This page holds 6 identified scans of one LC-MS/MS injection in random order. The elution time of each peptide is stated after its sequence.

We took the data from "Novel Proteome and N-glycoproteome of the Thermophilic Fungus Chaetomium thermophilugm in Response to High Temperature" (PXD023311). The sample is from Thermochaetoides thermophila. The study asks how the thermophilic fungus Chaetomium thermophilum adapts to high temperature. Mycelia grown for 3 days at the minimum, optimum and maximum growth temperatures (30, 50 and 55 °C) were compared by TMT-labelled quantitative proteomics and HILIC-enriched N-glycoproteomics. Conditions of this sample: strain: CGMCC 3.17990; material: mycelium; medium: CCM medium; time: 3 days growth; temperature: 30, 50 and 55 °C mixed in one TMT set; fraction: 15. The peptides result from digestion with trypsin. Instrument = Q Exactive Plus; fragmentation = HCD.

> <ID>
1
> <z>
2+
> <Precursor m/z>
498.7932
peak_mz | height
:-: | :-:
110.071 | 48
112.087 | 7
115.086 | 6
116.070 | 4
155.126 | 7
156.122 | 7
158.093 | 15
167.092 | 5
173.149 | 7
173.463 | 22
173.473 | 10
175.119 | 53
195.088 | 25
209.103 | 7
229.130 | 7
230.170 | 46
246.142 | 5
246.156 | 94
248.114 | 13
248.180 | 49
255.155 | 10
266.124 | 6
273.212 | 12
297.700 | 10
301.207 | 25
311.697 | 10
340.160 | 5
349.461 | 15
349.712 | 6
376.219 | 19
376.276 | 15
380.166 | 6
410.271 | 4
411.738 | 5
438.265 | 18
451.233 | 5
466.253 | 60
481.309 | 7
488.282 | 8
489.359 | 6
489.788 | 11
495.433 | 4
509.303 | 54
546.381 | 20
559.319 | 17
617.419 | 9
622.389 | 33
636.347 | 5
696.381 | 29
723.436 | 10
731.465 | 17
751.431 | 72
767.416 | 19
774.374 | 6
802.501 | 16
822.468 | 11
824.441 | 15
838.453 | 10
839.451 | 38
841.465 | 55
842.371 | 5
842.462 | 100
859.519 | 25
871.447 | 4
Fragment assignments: 110.07 (Imm-H); 112.09 (Imm-R-NH3); 158.09 (y1-NH3); 175.12 (y1); 209.10 (HA internal); 229.13 (y2-NH3); 230.17 (tag ion); 246.16 (y2); 273.21 (a1); 301.21 (b1); 311.70 (b4(2+)); 376.22 (b5(2+)); 410.27 (a2); 411.74 (b6(2+)); 438.27 (b2); 451.23 (HAIE internal); 481.31 (a3); 488.28 (y4); 489.79 (parent-H2O(2+)); 509.30 (b3); 559.32 (y5); 622.39 (b4); 696.38 (y6); 723.44 (a5); 751.43 (b5); 822.47 (b6)
Candidate: [TMT6plex]-AHAIEAR [99%]
tR = 6.4 min

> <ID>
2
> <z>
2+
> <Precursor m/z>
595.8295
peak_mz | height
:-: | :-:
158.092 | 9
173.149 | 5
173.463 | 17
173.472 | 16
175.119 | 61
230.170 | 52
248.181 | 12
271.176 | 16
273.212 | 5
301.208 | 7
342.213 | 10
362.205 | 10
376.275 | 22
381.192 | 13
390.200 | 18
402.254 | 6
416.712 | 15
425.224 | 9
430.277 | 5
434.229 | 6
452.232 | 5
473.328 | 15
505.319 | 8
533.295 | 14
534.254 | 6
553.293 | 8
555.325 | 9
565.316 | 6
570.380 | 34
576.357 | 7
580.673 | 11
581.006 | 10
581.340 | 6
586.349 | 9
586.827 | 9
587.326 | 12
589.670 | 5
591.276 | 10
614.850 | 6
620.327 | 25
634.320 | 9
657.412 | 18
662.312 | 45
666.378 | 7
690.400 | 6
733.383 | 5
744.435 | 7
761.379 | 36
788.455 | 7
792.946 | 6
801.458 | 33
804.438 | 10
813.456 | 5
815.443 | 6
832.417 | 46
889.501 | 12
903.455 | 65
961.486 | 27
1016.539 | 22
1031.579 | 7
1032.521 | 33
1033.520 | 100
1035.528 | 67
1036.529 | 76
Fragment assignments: 158.09 (y1-NH3); 175.12 (y1); 230.17 (tag ion); 271.18 (y2-NH3); 342.21 (y3-NH3); 362.21 (a1); 390.20 (b1); 430.28 (y4); 534.25 (b3); 586.83 (parent-H2O(2+)); 587.33 (parent-H2O(2+) M+1); 591.28 (b4); 634.32 (a5); 662.31 (b5); 733.38 (a6); 744.44 (y8); 761.38 (b6); 801.46 (y9); 832.42 (b7); 903.46 (b8); 1016.54 (b9)
Candidate: [TMT6plex]-C[Carbamidomethyl]GSGAVAALR [99%]
Probably mixed in: [TMT6plex]-ATMSPPK[TMT6plex], charge 2, m/z 595.35; its peaks: 376.28 (y1); 402.25 (b2); 473.33 (y2); 533.30 (b3); 570.38 (y3); 620.33 (b4); 657.41 (y4); 788.46 (y5); 889.50 (y6)
tR = 13.0 min

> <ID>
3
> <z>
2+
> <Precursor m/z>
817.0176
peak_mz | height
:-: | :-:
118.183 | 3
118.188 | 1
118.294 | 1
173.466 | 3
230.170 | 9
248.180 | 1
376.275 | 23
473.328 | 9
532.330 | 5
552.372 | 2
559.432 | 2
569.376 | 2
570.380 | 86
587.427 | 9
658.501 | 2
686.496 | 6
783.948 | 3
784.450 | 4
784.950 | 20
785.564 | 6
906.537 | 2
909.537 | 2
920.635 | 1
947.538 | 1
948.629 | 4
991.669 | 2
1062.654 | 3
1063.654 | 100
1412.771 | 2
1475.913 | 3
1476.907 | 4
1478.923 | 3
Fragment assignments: 230.17 (tag ion); 376.28 (y1); 473.33 (y2); 532.33 (b5(2+)); 552.37 (y3-H2O); 559.43 (a1); 570.38 (y3); 587.43 (b1); 658.50 (a2); 686.50 (b2); 785.56 (b3); 920.64 (a4); 947.54 (y6); 948.63 (b4); 1063.65 (b5)
Candidate: [TMT6plex]-K[TMT6plex]VVYDPPK[TMT6plex] [99%]
tR = 14.8 min

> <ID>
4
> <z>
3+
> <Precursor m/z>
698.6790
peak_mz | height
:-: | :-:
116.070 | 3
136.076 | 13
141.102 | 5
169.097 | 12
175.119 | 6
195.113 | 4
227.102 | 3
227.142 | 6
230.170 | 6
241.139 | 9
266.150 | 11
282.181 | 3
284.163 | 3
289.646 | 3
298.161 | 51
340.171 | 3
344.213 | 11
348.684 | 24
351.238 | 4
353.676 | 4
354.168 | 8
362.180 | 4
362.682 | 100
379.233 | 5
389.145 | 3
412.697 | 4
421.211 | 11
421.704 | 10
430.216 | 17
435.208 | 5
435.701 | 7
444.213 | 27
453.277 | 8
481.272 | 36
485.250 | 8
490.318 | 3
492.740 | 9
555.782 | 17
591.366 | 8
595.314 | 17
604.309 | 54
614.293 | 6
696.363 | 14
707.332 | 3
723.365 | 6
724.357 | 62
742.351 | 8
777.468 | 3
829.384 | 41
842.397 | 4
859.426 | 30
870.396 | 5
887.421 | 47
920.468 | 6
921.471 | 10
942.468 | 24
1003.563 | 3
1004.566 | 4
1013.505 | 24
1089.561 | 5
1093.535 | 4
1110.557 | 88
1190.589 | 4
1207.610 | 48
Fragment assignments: 136.08 (Imm-Y); 141.10 (PA-CO internal); 169.10 (PA internal); 175.12 (y1); 195.11 (PP internal); 230.17 (tag ion); 241.14 (b2(2+)); 266.15 (PPA internal); 282.18 (PAI internal); 289.65 (b3-NH3(2+)); 298.16 (b3(2+)); 344.21 (b1); 353.68 (b4-H2O(2+)); 354.17 (b4-NH3(2+)); 362.68 (b4(2+)); 379.23 (PPAI internal); 435.21 (b5-H2O(2+)); 435.70 (b5-NH3(2+)); 444.21 (b5(2+)); 453.28 (a2); 481.27 (b2); 485.25 (y3); 492.74 (b6(2+)); 555.78 (y9(2+)); 595.31 (b3); 604.31 (y10(2+)); 614.29 (y4); 696.36 (a4); 707.33 (b4-NH3); 724.36 (b4); 742.35 (y5); 829.38 (y6); 859.43 (a5); 870.40 (b5-NH3); 887.42 (b5); 942.47 (y7); 1013.51 (y8); 1093.54 (y9-NH3); 1110.56 (y9); 1190.59 (y10-NH3); 1207.61 (y10)
Candidate: [TMT6plex]-NHNEYPPAISQEFYR [99%]
tR = 19.4 min

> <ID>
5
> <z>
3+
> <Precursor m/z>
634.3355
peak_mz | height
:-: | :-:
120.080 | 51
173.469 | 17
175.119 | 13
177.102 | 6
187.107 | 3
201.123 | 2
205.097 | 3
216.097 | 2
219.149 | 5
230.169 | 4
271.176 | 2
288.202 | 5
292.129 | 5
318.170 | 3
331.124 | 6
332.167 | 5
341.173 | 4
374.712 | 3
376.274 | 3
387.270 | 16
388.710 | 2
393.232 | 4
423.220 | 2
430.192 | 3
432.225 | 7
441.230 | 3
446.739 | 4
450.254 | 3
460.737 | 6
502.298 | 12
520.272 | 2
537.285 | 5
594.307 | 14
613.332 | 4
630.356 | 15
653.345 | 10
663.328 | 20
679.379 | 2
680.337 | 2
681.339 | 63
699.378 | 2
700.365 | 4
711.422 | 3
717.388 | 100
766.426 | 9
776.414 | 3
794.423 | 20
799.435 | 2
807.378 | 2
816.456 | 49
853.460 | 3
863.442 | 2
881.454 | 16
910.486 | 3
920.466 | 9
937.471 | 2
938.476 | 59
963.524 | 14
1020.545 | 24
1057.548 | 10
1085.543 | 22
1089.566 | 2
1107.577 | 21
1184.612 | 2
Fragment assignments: 120.08 (Imm-F); 175.12 (y1); 177.10 (GF-CO internal); 187.11 (VS internal); 201.12 (SL internal); 205.10 (GF internal); 216.10 (SQ internal); 230.17 (tag ion); 271.18 (y2-NH3); 288.20 (y2); 292.13 (SGF internal); 331.12 (SQD internal); 387.27 (y3); 393.23 (b1); 430.19 (VSQD internal); 450.25 (b2); 502.30 (y4); 537.29 (b3); 594.31 (b4); 613.33 (y5-NH3); 630.36 (y5); 653.35 (a5); 663.33 (b5-H2O); 681.34 (b5); 699.38 (y6-H2O); 700.37 (y6-NH3); 717.39 (y6); 766.43 (a6); 776.41 (b6-H2O); 794.42 (b6); 799.44 (y7-NH3); 816.46 (y7); 853.46 (a7); 863.44 (b7-H2O); 881.45 (b7); 910.49 (a8); 920.47 (b8-H2O); 938.48 (b8); 963.52 (y8); 1020.55 (y9); 1057.55 (a9); 1085.54 (b9); 1089.57 (y10-H2O); 1107.58 (y10); 1184.61 (b10)
Candidate: [TMT6plex]-YGSGSLSGFVSQDVLR [99%]
tR = 28.3 min

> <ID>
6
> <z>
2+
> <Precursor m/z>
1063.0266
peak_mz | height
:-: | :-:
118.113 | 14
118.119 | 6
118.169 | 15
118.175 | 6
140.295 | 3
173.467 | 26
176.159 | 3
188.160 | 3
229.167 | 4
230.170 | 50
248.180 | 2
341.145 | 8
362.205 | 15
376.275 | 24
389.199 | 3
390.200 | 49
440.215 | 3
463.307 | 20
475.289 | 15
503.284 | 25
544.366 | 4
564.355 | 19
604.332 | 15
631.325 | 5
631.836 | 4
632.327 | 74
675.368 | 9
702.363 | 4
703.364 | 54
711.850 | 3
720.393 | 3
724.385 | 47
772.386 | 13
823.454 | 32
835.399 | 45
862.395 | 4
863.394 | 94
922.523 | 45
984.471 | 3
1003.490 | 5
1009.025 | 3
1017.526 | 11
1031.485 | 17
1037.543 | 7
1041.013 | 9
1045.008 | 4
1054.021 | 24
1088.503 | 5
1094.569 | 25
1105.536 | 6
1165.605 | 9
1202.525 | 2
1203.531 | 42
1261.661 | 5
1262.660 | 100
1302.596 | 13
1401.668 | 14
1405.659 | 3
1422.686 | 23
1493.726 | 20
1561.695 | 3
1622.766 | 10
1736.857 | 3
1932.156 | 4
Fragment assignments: 230.17 (tag ion); 341.15 (PAGD internal); 362.21 (a1); 376.28 (y1); 390.20 (b1); 440.22 (PAGDV internal); 463.31 (y2); 475.29 (a2); 503.28 (b2); 564.36 (y3); 604.33 (a3); 631.84 (y10(2+)); 632.33 (b3); 675.37 (a4); 703.36 (b4); 711.85 (y11(2+)); 724.39 (y4); 823.45 (y5); 835.40 (a5); 863.39 (b5); 922.52 (y6); 1003.49 (a7); 1031.49 (b7); 1037.54 (y7); 1054.02 (parent-H2O(2+)); 1088.50 (b8); 1094.57 (y8); 1165.61 (y9); 1203.53 (b9); 1262.66 (y10); 1302.60 (b10); 1401.67 (b11); 1405.66 (y11-NH3); 1422.69 (y11); 1493.73 (y12); 1561.70 (b12); 1622.77 (y13)
Candidate: [TMT6plex]-C[Carbamidomethyl]IEAC[Carbamidomethyl]PAGDVVC[Carbamidomethyl]TSK[TMT6plex] [99%]
tR = 18.5 min